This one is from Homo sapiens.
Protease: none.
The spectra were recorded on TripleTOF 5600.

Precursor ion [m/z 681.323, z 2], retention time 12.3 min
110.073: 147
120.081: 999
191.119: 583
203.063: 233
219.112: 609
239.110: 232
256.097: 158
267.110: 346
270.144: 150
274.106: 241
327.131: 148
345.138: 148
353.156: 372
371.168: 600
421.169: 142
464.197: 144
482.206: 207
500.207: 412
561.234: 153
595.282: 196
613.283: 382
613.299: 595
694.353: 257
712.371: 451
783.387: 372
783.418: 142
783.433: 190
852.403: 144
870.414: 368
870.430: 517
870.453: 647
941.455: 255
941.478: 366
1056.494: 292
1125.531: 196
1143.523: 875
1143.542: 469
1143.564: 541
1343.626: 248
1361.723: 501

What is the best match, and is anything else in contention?
1) FASDASAVIEHTN (99%)

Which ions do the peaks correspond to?
110.073	Imm-H
120.081	Imm-F
191.119	a2
219.112	b2
267.110	internal EH
345.138	internal ASDA
353.156	y3-18
371.168	y3
421.169	b4
482.206	y4-18
500.207	y4
561.234	b6-18
595.282	y5-18
613.299	y5
694.353	y6-18
712.371	y6
783.387	y7
870.430	y8
941.478	y9
1056.494	y10
1125.531	y11-18
1143.523	y11

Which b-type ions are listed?
b2 and b4.

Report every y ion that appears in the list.
y3, y4, y5, y6, y7, y8, y9, y10 and y11.